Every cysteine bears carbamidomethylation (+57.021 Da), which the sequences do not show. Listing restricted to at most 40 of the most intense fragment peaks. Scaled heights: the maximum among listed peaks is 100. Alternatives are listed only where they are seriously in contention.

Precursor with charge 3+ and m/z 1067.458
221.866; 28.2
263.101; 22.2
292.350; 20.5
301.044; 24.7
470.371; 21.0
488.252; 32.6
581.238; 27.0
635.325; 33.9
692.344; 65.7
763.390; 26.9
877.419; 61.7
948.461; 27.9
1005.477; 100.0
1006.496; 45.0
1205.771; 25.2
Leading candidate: GNFDFINETAYQFGSM(+15.99)GDNAGANAGFGQQR (confidence 0.90)
Monoisotopic mass: 3199.3690 Da
Share of listed intensity explained: 71%
From protein: Alginate export domain-containing protein (NITMOv2_4425, A0A0K2GIM6)
Position in protein: 355-384
Taxon: Nitrospira moscoviensis
Precursor neutral mass: 3199.352 Da
Residues whose order the peaks leave open: G1-F5, I6-A20, G27-R30
Peak labels:
221.866; 28.2 "unassigned"
263.101; 22.2 "internal FD"
292.350; 20.5 "unassigned"
301.044; 24.7 "unassigned"
470.371; 21.0 "unassigned"
488.252; 32.6 "y_4"
581.238; 27.0 "b_5"
635.325; 33.9 "y_5"
692.344; 65.7 "y_6"
763.390; 26.9 "y_7"
877.419; 61.7 "y_8"
948.461; 27.9 "y_9"
1005.477; 100.0 "y_10"
1006.496; 45.0 "unassigned"
1205.771; 25.2 "unassigned"

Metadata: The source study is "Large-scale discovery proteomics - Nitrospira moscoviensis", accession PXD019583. Sampled organism(s): Nitrospira moscoviensis. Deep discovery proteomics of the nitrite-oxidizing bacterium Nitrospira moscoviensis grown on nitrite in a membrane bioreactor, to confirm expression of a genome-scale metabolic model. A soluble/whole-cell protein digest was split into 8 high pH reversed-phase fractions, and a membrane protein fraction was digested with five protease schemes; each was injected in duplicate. Sample details: run type: fraction series; strain: M-1; genome: NZ_CP011801.1; material: cells; medium: NOB mineral salts medium with nitrite; setting: membrane bioreactor, steady state; extract: soluble protein fraction, high pH reversed-phase fractionated; fraction: high pH fraction 8. The peptides come from proteins digested with trypsin. Run on Q Exactive.